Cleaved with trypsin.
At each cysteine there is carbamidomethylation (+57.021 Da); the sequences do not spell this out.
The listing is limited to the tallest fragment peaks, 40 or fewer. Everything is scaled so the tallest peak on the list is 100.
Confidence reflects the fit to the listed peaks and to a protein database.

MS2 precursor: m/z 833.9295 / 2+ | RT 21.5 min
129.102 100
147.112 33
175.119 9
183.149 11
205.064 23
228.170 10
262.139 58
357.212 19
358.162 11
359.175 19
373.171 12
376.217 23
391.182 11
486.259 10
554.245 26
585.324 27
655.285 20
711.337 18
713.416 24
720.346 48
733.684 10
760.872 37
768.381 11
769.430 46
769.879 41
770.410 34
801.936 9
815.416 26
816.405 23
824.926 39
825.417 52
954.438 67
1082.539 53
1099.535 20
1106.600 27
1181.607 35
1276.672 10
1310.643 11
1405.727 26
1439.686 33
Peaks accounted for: [(129.102, "y1-H2O"), (147.112, "y1"), (228.170, "b2"), (262.139, "y2"), (357.212, "b3"), (358.162, "internal VEE"), (373.171, "y3-H2O"), (391.182, "y3"), (486.259, "b4"), (554.245, "y4"), (585.324, "b5"), (655.285, "y5"), (711.337, "y12-H2O++"), (713.416, "b6"), (720.346, "y12++"), (760.872, "b13++"), (768.381, "y6"), (769.879, "y13++"), (824.926, "prec-H2O++"), (825.417, "prec-NH3++"), (954.438, "y8"), (1082.539, "y9"), (1181.607, "y10"), (1276.672, "b11"), (1310.643, "y11"), (1405.727, "b12"), (1439.686, "y12")]
Sequence: KVEEVKGELTYEDK
Chance of being right: 0.99
Close rivals: none in contention
Elemental formula: C73H119N17O27; Precursor error: -1.0 ppm; Intensity explained: 75%; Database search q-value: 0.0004; Order not fixed by the main ion series: G7-E8